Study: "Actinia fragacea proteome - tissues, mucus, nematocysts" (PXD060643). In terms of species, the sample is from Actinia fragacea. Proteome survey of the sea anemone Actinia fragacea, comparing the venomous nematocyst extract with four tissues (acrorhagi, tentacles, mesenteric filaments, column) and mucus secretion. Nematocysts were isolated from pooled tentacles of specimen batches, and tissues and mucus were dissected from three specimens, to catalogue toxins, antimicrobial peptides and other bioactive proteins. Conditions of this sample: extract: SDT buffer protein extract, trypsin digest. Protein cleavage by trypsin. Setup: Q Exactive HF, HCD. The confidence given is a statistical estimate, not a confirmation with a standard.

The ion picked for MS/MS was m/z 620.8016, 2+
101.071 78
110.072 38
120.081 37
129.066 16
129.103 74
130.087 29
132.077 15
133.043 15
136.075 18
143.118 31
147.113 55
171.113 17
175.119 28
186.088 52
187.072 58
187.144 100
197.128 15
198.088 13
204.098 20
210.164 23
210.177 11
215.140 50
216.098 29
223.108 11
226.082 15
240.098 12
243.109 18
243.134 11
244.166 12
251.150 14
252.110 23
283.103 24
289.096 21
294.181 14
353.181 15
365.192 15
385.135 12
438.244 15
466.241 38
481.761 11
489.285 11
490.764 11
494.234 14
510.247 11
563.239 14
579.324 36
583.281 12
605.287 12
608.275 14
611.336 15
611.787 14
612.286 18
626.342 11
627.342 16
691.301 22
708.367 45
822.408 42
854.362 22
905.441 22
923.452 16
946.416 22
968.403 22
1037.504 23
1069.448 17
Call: TINHLENTNQG
P(correct): 0.99
Other contenders: none
Modified residues: none
Formula: C50H81N17O20
Monoisotopic mass: 1239.5844 Da
Error: +3.4 ppm
Matched intensity: 47%
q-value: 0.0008
Source protein: Major antigen-like (LOC116302485, A0A6P8ILG1)
Residues: 2460-2470
Neutral mass: 1239.589 Da
Termini: one end was not made by the enzyme
Explained peaks:
187.14  a2
101.07  imm. Q
187.07  y2-NH3
186.09  y2-H2O
215.14  b2
708.37  b6
822.41  b7
466.24  b4
110.07  imm. H
579.32  b5
1037.50  b9
905.44  b8-H2O
204.10  y2
612.29  precursor-NH3 2+
923.45  b8
438.24  a4
365.19  int. INH
197.13  b2-H2O
494.23  int. NHLE
611.79  precursor-H2O 2+
583.28  b10 2+
510.25  b9-H2O 2+